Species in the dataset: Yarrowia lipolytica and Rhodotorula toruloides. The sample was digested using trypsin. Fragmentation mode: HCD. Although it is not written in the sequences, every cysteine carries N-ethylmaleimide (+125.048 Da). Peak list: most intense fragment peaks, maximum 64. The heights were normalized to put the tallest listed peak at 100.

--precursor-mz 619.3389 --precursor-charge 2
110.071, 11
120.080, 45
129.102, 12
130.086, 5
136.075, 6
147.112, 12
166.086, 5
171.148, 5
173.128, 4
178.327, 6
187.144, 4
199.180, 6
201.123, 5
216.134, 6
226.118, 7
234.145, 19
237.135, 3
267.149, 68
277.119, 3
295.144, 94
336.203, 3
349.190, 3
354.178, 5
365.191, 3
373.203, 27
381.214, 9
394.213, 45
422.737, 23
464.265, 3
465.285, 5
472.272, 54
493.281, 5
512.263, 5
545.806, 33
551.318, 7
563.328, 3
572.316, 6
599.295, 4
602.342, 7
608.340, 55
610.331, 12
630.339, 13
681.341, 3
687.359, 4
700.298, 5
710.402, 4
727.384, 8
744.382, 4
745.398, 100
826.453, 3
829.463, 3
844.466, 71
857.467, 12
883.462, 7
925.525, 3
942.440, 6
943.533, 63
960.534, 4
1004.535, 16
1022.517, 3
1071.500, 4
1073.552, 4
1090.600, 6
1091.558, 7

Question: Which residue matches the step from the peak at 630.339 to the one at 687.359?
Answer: The difference is 57.020, which corresponds to glycine (G), residue mass 57.021.

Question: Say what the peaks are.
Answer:
147.112,y1 +K
234.145,y2 +S
381.214,y3 +F
551.318,y5 +GL
608.340,y6 +G
745.398,y7 +H
373.203,y7++
844.466,y8 +V
422.737,y8++
943.533,y9 +V
472.272,y9++
1090.600,y10 +F
545.806,y10++
295.144,b2 +FF
394.213,b3 +V
493.281,b4 +V
630.339,b5 +H
687.359,b6 +G
744.382,b7 +G
857.467,b8 +L
1004.535,b9 +F
1091.558,b10 +S
129.102,y1-H2O
130.086,y1-NH3
216.134,y2-H2O
727.384,y7-H2O
826.453,y8-H2O
925.525,y9-H2O
1073.552,b10-H2O
267.149,a2
465.285,a4
602.342,a5
610.331,precursor-H2O++
237.135,int(VH)
336.203,int(VVH)
365.191,int(HGGL)
110.071,H immonium
120.080,F immonium

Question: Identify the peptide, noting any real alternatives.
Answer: FFVVHGGLFSK
Conf.: firm
Other contenders: none in contention